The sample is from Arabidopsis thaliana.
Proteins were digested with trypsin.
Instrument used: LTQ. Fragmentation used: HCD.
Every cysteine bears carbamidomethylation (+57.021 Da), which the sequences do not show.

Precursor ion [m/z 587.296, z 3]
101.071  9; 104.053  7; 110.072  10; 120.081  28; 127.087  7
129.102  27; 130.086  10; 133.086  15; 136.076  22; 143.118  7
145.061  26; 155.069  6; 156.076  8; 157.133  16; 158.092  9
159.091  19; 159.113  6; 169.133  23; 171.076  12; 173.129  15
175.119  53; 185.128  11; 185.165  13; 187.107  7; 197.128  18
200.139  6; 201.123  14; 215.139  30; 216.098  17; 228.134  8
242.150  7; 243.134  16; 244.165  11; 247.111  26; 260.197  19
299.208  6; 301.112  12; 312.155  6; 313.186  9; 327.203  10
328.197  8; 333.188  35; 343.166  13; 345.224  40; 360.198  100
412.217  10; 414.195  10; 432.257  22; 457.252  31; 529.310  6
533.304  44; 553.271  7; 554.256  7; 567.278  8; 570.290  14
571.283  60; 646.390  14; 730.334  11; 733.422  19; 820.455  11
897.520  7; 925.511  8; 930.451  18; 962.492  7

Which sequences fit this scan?
SGAPVWNNNSSLTVGTR [0.99]

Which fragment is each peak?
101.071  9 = unknown; 104.053  7 = unknown; 110.072  10 = unknown; 120.081  28 = unknown; 127.087  7 = unknown
129.102  27 = unknown; 130.086  10 = unknown; 133.086  15 = unknown; 136.076  22 = unknown; 143.118  7 = unknown
145.061  26 = b(2); 155.069  6 = unknown; 156.076  8 = unknown; 157.133  16 = unknown; 158.092  9 = y(1)-NH3
159.091  19 = imm W; 159.113  6 = unknown; 169.133  23 = unknown; 171.076  12 = unknown; 173.129  15 = unknown
175.119  53 = y(1); 185.128  11 = unknown; 185.165  13 = unknown; 187.107  7 = unknown; 197.128  18 = unknown
200.139  6 = unknown; 201.123  14 = unknown; 215.139  30 = unknown; 216.098  17 = b(3); 228.134  8 = unknown
242.150  7 = unknown; 243.134  16 = unknown; 244.165  11 = unknown; 247.111  26 = unknown; 260.197  19 = unknown
299.208  6 = unknown; 301.112  12 = unknown; 312.155  6 = unknown; 313.186  9 = unknown; 327.203  10 = unknown
328.197  8 = unknown; 333.188  35 = y(3); 343.166  13 = unknown; 345.224  40 = unknown; 360.198  100 = unknown
412.217  10 = b(5); 414.195  10 = unknown; 432.257  22 = y(4); 457.252  31 = unknown; 529.310  6 = unknown
533.304  44 = y(5); 553.271  7 = unknown; 554.256  7 = unknown; 567.278  8 = unknown; 570.290  14 = unknown
571.283  60 = unknown; 646.390  14 = y(6); 730.334  11 = unknown; 733.422  19 = y(7); 820.455  11 = y(8)
897.520  7 = unknown; 925.511  8 = unknown; 930.451  18 = unknown; 962.492  7 = unknown

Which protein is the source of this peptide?
Catalase-1 (CAT1, Q96528), residues 21 to 37; number of other genes with the same peptide: 1.

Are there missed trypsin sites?
None were missed.